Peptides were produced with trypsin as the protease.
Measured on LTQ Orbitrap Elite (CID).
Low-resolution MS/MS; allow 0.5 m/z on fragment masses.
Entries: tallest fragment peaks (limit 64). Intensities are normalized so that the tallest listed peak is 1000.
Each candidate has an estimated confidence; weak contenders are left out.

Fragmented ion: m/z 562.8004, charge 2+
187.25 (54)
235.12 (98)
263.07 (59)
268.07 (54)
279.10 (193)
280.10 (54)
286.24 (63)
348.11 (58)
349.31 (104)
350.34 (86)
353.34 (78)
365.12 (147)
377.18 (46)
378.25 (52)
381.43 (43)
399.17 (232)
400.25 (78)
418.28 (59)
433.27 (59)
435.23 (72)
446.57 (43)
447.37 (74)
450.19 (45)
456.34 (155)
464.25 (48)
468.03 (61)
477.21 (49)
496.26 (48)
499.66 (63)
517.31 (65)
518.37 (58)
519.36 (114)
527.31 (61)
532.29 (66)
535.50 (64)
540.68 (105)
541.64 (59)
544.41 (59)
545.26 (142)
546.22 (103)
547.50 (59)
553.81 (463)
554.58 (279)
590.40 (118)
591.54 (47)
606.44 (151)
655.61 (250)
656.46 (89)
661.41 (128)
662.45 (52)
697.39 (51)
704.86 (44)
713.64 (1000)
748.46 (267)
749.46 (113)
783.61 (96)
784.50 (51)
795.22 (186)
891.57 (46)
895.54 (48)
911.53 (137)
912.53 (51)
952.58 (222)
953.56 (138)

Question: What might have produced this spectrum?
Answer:
- ATGFSAATALSK (0.99)

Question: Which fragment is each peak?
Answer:
m/z 418.28: y4
m/z 519.36: y5 +T
m/z 590.40: y6 +A
m/z 661.41: y7 +A
m/z 748.46: y8 +S
m/z 895.54: y9 +F
m/z 952.58: y10 +G
m/z 527.31: y11(2+) +T
m/z 377.18: b4
m/z 464.25: b5 +S
m/z 606.44: b7 +AA
m/z 891.57: b10 +TAL
m/z 517.31: b6-H2O
m/z 349.31: a4
m/z 553.81: parent-H2O(2+)
m/z 591.54: y6 iso1
m/z 662.45: y7 iso1
m/z 749.46: y8 iso1
m/z 953.56: y10 iso1

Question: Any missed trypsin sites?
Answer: Zero.